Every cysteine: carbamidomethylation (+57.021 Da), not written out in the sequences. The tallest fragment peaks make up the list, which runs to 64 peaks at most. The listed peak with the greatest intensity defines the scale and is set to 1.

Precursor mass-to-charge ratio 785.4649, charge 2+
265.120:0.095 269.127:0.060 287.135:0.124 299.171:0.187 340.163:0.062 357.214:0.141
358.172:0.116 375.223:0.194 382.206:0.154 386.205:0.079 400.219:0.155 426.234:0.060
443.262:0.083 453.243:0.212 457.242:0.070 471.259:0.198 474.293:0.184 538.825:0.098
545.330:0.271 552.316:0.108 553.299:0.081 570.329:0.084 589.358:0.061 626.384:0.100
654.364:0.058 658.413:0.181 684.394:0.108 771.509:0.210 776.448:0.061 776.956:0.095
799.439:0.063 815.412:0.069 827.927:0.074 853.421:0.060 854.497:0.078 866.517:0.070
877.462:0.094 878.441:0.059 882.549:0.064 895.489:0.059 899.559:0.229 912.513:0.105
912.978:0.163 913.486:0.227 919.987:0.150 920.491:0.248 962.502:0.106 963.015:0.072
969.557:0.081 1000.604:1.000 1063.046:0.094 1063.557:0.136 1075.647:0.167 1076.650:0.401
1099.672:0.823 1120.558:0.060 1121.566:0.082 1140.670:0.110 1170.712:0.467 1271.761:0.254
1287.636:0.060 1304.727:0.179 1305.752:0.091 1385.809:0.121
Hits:
1. ALNTAVTQLLAVEVK | confident, 99%
Modifications: none
Formula: C70H124N18O22
Intensity explained: 62%
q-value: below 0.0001
From protein: HEAT repeat domain-containing protein (MXAN_7309, Q1CW01)
Species: Myxococcus xanthus
Order not fixed by the main ion series: A1-L2, E13-K15
Matched peaks:
| m/z | ion |
|---|---|
| 1000.604 | y9 |
| 1099.672 | y10 |
| 1170.712 | y11 |
| 545.330 | y5 |
| 1271.761 | y12 |
| 899.559 | y8 |
| 453.243 | b5-H2O |
| 771.509 | y7 |
| 471.259 | b5 |
| 375.223 | y3 |
| 299.171 | b3 |
| 474.293 | y4 |
| 658.413 | y6 |
| 400.219 | b4 |
| 382.206 | b4-H2O |
| 357.214 | y3-H2O |
| 287.135 | internal NTA |
| 1385.809 | y13 |
| 552.316 | b6-H2O |
| 684.394 | y13-H2O²⁺ |
| 912.513 | b9 |
| 776.956 | precursor-NH3²⁺ |
| 570.329 | b6 |
| 443.262 | a5 |
| 553.299 | b6-NH3 |
| 386.205 | internal NTAV |
| 799.439 | b8 |
| 776.448 | precursor-H2O²⁺ |
| 269.127 | internal NTA-H2O |
| 895.489 | b9-NH3 |

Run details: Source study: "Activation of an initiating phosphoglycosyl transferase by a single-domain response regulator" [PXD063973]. Organism: Myxococcus xanthus DK 1622. Sample conditions: strain: DK1622 background; material: cells. For digestion, trypsin was used. Peptides were fragmented with HCD and the spectra were recorded on Orbitrap Exploris 480.